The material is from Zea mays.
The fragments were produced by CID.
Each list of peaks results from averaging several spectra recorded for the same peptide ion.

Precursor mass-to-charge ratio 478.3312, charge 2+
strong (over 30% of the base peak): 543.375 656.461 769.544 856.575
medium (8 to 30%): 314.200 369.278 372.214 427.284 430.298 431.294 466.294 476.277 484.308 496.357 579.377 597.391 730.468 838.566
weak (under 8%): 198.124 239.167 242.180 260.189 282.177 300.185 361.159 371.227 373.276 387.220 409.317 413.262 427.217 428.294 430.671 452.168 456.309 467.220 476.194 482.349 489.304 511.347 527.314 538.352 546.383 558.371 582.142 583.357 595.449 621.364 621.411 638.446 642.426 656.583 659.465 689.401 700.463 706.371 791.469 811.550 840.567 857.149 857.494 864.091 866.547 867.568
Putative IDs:
1) VSILLGLLK (confidence 0.99)
PTMs: none
Formula: C46H86N10O11
Bond coverage: 7 of 8
Order taken from the database: L8-K9
Matched peaks: 656.461 (y6), 769.544 (y7), 856.575 (y8), 543.375 (y5), 427.284 (int. SILL), 430.298 (y4), 314.200 (int. SIL), 838.566 (y8-H2O), 300.185 (b3), 260.189 (y2), 242.180 (y2-H2O), 373.276 (y3), 428.294 (int. SILL isotope), 282.177 (b3-H2O), 413.262 (b4)